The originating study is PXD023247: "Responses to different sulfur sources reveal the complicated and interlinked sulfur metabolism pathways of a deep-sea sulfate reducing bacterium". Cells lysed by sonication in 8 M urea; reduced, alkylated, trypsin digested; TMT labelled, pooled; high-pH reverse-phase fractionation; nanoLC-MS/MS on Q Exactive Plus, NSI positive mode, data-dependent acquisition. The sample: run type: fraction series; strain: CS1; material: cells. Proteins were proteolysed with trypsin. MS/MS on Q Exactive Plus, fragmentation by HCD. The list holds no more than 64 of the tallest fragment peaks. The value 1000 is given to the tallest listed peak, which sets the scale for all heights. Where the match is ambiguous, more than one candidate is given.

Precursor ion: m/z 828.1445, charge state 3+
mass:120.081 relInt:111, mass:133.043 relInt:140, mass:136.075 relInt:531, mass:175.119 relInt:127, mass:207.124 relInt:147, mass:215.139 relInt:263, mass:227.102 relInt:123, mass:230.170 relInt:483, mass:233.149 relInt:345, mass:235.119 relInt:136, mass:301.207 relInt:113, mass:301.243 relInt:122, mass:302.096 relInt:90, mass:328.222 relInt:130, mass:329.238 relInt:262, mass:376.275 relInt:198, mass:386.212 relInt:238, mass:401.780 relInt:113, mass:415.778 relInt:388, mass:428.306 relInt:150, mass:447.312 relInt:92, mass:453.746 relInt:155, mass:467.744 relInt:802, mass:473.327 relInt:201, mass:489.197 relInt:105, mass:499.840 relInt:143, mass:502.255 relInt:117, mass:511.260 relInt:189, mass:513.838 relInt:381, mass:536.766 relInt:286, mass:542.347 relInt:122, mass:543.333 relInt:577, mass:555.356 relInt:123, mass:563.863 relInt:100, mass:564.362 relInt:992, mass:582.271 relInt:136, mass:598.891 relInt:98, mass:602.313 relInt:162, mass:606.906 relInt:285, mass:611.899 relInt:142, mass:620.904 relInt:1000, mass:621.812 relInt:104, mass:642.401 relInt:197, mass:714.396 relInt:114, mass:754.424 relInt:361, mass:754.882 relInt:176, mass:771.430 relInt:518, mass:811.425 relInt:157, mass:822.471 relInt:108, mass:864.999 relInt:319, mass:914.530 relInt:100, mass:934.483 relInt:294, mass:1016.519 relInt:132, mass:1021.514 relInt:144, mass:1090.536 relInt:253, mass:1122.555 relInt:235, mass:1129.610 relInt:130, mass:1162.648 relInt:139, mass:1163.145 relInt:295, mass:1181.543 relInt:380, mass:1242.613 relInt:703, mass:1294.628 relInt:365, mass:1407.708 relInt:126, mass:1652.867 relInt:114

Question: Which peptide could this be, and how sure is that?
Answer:
1. [TMT6plex]-AATK[TMT6plex]PVTIPEFDVYLFGR [very strong]

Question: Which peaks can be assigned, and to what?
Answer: 620.90 -> b8^2+, 564.36 -> b7^2+, 1242.61 -> y10, 136.08 -> imm. Y, 230.17 -> intact tag, 415.78 -> b4^2+, 513.84 -> b6^2+, 754.42 -> y6, 865.00 -> b12^2+, 611.90 -> b8-18^2+, 1016.52 -> y8, 175.12 -> y1, 555.36 -> b7-18^2+, 1652.87 -> y14, 301.21 -> b1, 120.08 -> imm. F, 822.47 -> p-17^3+, 489.20 -> internal-PEFD, 621.81 -> y10^2+, 914.53 -> b13^2+

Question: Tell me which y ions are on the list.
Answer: y1, y6, y8, y10 and y14.

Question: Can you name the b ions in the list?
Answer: b1, b4, b6, b7, b8, b12 and b13.